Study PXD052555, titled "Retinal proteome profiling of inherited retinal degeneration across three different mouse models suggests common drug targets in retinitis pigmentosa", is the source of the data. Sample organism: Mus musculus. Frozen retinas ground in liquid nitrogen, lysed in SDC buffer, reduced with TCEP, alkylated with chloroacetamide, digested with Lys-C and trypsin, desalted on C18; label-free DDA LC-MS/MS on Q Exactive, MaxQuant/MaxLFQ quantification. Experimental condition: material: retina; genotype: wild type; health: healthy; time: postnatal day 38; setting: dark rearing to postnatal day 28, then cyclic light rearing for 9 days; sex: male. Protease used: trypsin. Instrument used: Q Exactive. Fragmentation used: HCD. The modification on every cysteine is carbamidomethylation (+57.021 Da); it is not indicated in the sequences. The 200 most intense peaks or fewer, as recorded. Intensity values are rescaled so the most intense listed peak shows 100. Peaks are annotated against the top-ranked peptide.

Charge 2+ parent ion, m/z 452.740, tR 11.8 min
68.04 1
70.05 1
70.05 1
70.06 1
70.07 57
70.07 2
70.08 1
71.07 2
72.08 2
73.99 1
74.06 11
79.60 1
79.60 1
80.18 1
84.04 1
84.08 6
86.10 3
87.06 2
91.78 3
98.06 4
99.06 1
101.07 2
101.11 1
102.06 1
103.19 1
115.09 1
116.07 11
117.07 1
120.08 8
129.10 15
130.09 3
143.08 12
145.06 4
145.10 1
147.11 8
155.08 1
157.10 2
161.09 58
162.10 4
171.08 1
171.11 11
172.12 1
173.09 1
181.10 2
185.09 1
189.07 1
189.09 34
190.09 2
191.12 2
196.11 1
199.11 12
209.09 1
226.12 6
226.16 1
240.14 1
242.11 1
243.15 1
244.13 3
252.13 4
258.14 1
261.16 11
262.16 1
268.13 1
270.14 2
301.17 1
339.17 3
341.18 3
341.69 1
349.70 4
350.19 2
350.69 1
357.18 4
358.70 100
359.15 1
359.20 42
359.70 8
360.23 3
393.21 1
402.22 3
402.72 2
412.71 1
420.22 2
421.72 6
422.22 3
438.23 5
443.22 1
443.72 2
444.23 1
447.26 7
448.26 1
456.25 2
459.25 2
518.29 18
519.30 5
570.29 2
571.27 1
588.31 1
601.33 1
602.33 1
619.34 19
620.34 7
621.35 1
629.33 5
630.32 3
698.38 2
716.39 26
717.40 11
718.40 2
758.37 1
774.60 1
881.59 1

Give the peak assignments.
147.11  y1+
261.16  y2+
360.23  y3+
447.26  y4+
518.29  y5+
619.34  y6+
716.39  y7+
358.70  y7++
402.22  y8++
189.09  b2+
758.37  b8+
129.10  y1-H2O+
130.09  y1-NH3+
243.15  y2-H2O+
244.13  y2-NH3+
601.33  y6-H2O+
301.17  y6-H2O++
698.38  y7-H2O+
349.70  y7-H2O++
393.21  y8-H2O++
171.08  b2-H2O+
268.13  b3-H2O+
74.06  a1+
161.09  a2+
258.14  a3+
145.10  int. TA-CO
155.08  int. TA-H2O
157.10  int. SP-CO
171.11  int. PT-CO
173.09  int. TA
181.10  int. PT-H2O
185.09  int. SP
199.11  int. PT
252.13  int. PTA-H2O
270.14  int. PTA
357.18  int. SPTA
456.25  int. PTASV
570.29  int. PTASVN
70.07  imm(P)
72.08  imm(V)
84.08  imm(K-NH3)
87.06  imm(N)
101.11  imm(K)
71.07  imm(P) M+1
162.10  a2+ M+1
172.12  int. PT-CO M+1
190.09  b2+ M+1
262.16  y2+ M+1
359.20  y7++ M+1
359.70  y7++ M+2
402.72  y8++ M+1
448.26  y4+ M+1
519.30  y5+ M+1
620.34  y6+ M+1
621.35  y6+ M+2
717.40  y7+ M+1
718.40  y7+ M+2

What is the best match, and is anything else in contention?
TSPTASVNK (near certain)